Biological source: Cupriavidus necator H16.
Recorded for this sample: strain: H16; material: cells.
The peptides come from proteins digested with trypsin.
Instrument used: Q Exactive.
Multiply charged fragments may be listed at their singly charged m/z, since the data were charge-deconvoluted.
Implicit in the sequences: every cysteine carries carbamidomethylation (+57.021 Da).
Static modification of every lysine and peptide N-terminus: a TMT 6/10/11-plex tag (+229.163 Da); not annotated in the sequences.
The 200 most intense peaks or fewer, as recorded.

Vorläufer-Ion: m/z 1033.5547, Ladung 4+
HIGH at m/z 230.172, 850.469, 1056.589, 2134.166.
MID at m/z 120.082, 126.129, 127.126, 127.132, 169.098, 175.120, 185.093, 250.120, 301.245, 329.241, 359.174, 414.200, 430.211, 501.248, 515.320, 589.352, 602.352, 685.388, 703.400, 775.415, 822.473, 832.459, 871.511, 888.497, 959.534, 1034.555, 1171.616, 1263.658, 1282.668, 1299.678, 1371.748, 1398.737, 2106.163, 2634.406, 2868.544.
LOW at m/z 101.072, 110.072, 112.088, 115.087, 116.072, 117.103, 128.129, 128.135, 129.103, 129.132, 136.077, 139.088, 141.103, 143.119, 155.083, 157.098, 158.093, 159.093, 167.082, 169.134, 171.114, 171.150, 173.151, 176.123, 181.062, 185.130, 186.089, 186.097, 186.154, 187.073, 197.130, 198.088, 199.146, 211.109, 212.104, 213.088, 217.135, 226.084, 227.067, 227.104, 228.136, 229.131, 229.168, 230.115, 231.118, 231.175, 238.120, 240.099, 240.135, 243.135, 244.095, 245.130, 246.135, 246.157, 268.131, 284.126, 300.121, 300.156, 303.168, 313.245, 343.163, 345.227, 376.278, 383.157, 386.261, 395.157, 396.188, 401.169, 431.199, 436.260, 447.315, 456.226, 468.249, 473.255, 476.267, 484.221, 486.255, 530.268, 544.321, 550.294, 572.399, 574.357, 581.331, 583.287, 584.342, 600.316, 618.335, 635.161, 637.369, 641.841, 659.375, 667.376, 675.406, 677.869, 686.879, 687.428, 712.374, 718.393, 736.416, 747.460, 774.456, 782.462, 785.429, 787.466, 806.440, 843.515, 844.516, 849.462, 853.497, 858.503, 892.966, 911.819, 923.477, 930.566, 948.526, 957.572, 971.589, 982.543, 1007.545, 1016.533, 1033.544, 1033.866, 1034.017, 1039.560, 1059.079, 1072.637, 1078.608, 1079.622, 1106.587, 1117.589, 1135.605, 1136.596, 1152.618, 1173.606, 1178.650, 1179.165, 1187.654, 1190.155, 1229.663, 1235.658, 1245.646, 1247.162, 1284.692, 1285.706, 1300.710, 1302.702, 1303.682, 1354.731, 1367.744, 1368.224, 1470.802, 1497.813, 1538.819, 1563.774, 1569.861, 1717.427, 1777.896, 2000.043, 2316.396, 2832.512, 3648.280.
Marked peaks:
101.072 → Q immonium
112.088 → R-17 immonium
120.082 → F immonium
126.129 → reporter ion
127.126 → reporter ion
127.132 → reporter ion
128.129 → reporter ion
128.135 → reporter ion
129.132 → reporter ion
141.103 → int PA-28
143.119 → int AV-28
157.098 → int PS-28
158.093 → y1-17
159.093 → W immonium
167.082 → int PS-18
169.098 → int PA
171.114 → int AV
171.150 → int VV-28
175.120 → y1
176.123 → y1 13C
185.093 → int PS
185.130 → int AL
186.089 → int NA
186.097 → int PS 13C
187.073 → int GE
199.146 → int VV
212.104 → int TQ-18
213.088 → int DP
217.135 → int FP-28
228.136 → int VQ
229.131 → y2-17
230.115 → int TQ
230.172 → tag ion
231.118 → int MV
231.175 → tag ion 13C
243.135 → int EI
244.095 → int QD
245.130 → int FP
246.135 → int FP 13C
246.157 → y2
284.126 → int DPA
300.121 → int PSD
300.156 → int LGE
301.245 → a1
329.241 → b1
343.163 → int VQD
345.227 → y3
359.174 → int PFN
401.169 → int PSDT
414.200 → int PSTQ
430.211 → int PFNA
431.199 → int GEIM
468.249 → int PALGE
476.267 → y4
501.248 → int PFNAA
515.320 → b2
572.399 → int TLK
574.357 → a3
581.331 → int PALGEI
584.342 → b3-18
589.352 → y5
600.316 → int PFNAAV
602.352 → b3
675.406 → a4
685.388 → b4-18
687.428 → int DTLK
703.400 → b4
718.393 → y6
775.415 → y7
822.473 → a5
832.459 → b5-18
850.469 → b5
871.511 → int PSDTLK
888.497 → y8
959.534 → y9
1039.560 → y10-17
1056.589 → y10
1059.079 → b15-17^2+
1117.589 → b8-18
1135.605 → b8
1171.616 → y11
1245.646 → b9-18
1263.658 → b9
1299.678 → y12
1398.737 → y13
1497.813 → y14
2106.163 → a15
2134.166 → b15
2634.406 → b20
2868.544 → y25
Proposed sequence: VWSTFPSTQPSDTLKPFNAAVVQDPALGEIMVAR (prob. 50%); alternatively VWSTFPSTQPSDTLKPFNAAVVQDPAIGEIMVAR (prob. 50%)
Leucine and isoleucine cannot be told apart here.
Measured neutral mass: 4130.190 Da